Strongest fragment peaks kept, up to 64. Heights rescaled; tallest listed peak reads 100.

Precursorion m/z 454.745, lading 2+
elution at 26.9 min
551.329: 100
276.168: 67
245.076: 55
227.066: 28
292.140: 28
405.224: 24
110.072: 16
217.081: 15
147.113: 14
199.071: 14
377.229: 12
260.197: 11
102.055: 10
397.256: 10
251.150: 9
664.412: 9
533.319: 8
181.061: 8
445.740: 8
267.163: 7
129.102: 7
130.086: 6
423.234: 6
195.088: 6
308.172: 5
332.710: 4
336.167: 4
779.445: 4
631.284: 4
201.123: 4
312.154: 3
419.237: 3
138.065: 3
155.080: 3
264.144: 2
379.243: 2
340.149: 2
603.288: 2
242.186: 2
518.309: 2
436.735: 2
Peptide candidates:
1. EDLPGHLK (0.99)
Formula: C40H65N11O13; Calculated mass: 907.4763 Da; Share of listed intensity explained: 85%; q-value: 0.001; Protein's organism: Homo sapiens; Precursor neutral mass: 907.475 Da
Peaks accounted for: a1+ at 102.055, imm. H at 110.072, y1-H2O+ at 129.102, y1-NH3+ at 130.086, y1+ at 147.113, int(PG) at 155.080, int(GH) at 195.088, a2+ at 217.081, b2-H2O+ at 227.066, y2-H2O+ at 242.186, b2+ at 245.076, int(HL) at 251.150, y2+ at 260.197, y5++ at 276.168, int(PGH) at 292.140, int(GHL) at 308.172, y6++ at 332.710, b3-H2O+ at 340.149, y3-H2O+ at 379.243, y3+ at 397.256, int(LPGH) at 405.224, precursor-H2O++ at 445.740, y5+ at 551.329, b6-H2O+ at 631.284, y6+ at 664.412, y7+ at 779.445

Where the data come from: Taxon: Homo sapiens. Sample conditions: material: bone marrow mesenchymal stem cells; medium: adipogenic medium; treatment: TRAF4 co-immunoprecipitation; extract: TRAF4 pull-down, SDS-PAGE gel bands. Enzyme: trypsin. Acquisition instrument: Q Exactive.